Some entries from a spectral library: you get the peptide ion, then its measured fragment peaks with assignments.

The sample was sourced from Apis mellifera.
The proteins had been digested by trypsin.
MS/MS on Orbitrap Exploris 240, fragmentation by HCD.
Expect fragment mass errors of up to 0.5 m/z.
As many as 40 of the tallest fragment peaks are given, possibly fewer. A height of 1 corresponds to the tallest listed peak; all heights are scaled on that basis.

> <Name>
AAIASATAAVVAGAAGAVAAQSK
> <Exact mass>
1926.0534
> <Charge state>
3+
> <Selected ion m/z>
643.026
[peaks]
143.20 = 0.207 (b2)
200.22 = 0.213
211.20 = 0.162
213.17 = 0.264
228.22 = 0.183 (a3)
230.23 = 1.000
231.19 = 0.156
234.21 = 0.212 (y2)
256.23 = 0.410 (b3)
271.23 = 0.222
299.25 = 0.190 (a4)
313.21 = 0.157
327.25 = 0.230 (b4)
328.28 = 0.153
362.27 = 0.198 (y3)
370.26 = 0.232
384.27 = 0.219
396.26 = 0.157 (b5-H2O)
414.32 = 0.161 (b5)
433.33 = 0.369 (y4)
485.26 = 0.244 (b6)
486.24 = 0.192
487.25 = 0.315
504.30 = 0.513 (y5)
505.34 = 0.151 (y5 isotope)
603.39 = 0.255 (y6)
622.36 = 0.156
648.29 = 0.197
649.29 = 0.297
650.25 = 0.408
651.26 = 0.160
728.46 = 0.257 (b9)
731.49 = 0.673 (y8)
732.52 = 0.228 (y8 isotope)
802.53 = 0.260 (y9)
827.56 = 0.159 (b10)
873.54 = 0.156 (y10)
930.61 = 0.395 (y11)
931.57 = 0.203 (y11 isotope)
1001.66 = 0.245 (y12)
How sure: firm, 99%

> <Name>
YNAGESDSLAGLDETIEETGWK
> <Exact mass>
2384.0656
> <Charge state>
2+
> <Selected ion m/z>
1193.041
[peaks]
147.20 = 0.242 (y1)
159.15 = 0.250 (W immonium)
186.14 = 0.253
187.17 = 0.220
233.17 = 0.221
243.13 = 0.166
258.17 = 0.173
261.14 = 0.187 (b2-NH3)
278.15 = 1.000 (b2)
316.20 = 0.212 (y2-NH3)
333.28 = 0.279 (y2)
345.20 = 0.190
349.25 = 0.371 (b3)
355.16 = 0.206
361.20 = 0.212
372.22 = 0.268 (y3-H2O)
389.22 = 0.307 (b4-NH3)
390.25 = 0.504 (y3)
441.23 = 0.181
442.25 = 0.210
473.27 = 0.228 (y4-H2O)
474.22 = 0.188
491.33 = 0.958 (y4)
602.35 = 0.202 (y5-H2O)
603.32 = 0.189
620.34 = 0.643 (y5)
731.42 = 0.201 (y6-H2O)
749.49 = 0.809 (y6)
750.42 = 0.206 (y6 isotope)
862.49 = 0.296 (y7)
963.57 = 0.350 (y8)
1092.65 = 0.382 (y9)
1207.60 = 0.510 (y10)
1320.74 = 0.216 (y11)
1377.82 = 0.973 (y12)
1378.72 = 0.443 (y12 isotope)
1448.81 = 0.812 (y13)
1449.79 = 0.418 (y13 isotope)
1561.87 = 0.192 (y14)
1648.88 = 0.187 (y15)
How sure: firm, 99%